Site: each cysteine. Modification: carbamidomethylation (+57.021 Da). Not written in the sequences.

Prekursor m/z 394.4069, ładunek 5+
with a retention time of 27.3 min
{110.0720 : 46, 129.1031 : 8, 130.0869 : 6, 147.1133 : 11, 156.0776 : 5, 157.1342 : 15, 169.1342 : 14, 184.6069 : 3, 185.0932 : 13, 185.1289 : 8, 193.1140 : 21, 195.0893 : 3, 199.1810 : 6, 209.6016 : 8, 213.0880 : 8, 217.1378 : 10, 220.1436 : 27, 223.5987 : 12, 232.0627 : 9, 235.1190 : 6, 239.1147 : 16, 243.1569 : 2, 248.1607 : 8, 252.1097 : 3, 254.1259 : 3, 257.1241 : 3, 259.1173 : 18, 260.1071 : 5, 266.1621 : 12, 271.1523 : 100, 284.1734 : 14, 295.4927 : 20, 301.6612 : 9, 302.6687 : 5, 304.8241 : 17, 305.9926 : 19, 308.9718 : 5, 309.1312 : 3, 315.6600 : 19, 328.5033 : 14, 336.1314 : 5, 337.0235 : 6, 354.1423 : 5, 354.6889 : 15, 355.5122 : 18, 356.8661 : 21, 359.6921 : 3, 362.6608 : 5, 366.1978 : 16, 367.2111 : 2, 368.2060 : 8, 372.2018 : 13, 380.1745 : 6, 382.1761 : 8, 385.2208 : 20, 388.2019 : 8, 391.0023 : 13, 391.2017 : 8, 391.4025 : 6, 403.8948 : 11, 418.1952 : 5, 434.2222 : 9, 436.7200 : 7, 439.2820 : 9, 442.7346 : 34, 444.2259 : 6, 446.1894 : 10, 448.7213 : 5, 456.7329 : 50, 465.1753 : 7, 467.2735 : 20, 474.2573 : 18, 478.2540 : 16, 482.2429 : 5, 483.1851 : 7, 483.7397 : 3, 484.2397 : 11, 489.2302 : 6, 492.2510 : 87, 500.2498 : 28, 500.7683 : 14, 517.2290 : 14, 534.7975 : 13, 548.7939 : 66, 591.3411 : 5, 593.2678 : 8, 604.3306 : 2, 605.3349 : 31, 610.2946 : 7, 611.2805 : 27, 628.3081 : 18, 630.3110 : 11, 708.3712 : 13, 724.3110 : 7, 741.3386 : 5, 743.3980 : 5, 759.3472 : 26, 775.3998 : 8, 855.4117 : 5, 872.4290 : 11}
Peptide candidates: {"RNPVHNGHALLMQDTHK": 0.99}
PTMs: none
Calculated mass: 1966.9908 Da
Mass error: +3.7 ppm
Matched intensity: 62%
Bond coverage: 15 of 16
Source protein: Bifunctional 3'-phosphoadenosine 5'-phosphosulfate synthase 1 (PAPSS1, O43252)
Observed mass: 1966.998 Da
Matched peaks:
| m/z | ion |
|---|---|
| 147.1133 | y1 |
| 284.1734 | y2 |
| 385.2208 | y3 |
| 193.1140 | y3++ |
| 500.2498 | y4 |
| 628.3081 | y5 |
| 759.3472 | y6 |
| 380.1745 | y6++ |
| 872.4290 | y7 |
| 436.7200 | y7++ |
| 271.1523 | b2 |
| 368.2060 | b3 |
| 184.6069 | b3++ |
| 467.2735 | b4 |
| 604.3306 | b5 |
| 302.6687 | b5++ |
| 359.6921 | b6++ |
| 775.3998 | b7 |
| 388.2019 | b7++ |
| 456.7329 | b8++ |
| 304.8241 | b8+++ |
| 492.2510 | b9++ |
| 328.5033 | b9+++ |
| 548.7939 | b10++ |
| 366.1978 | b10+++ |
| 605.3349 | b11++ |
| 403.8948 | b11+++ |
| 129.1031 | y1-H2O |
| 130.0869 | y1-NH3 |
| 266.1621 | y2-H2O |
| 367.2111 | y3-H2O |
| 610.2946 | y5-H2O |
| 611.2805 | y5-NH3 |
| 741.3386 | y6-H2O |
| 855.4117 | y7-NH3 |
| 254.1259 | b2-NH3 |
| 483.7397 | b9-NH3++ |
| 243.1569 | a2 |
| 439.2820 | a4 |
| 391.0023 | precursor-NH3^5 |
| 157.1342 | internal-AL-CO |
| 185.1289 | internal-AL |
| 195.0893 | internal-GH |
| 239.1147 | internal-TH |
| 252.1097 | internal-HN |
| 260.1071 | internal-MQ |
| 309.1312 | internal-HNG |
| 336.1314 | internal-DTH-H2O |
| 354.1423 | internal-DTH |
| 446.1894 | internal-HNGH |
| 110.0720 | immonium H |
| 391.2017 | precursor-NH3^5 isotope |
| 391.4025 | precursor-NH3^5 2nd isotope |

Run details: The material is from Homo sapiens. How were the ions fragmented? By HCD.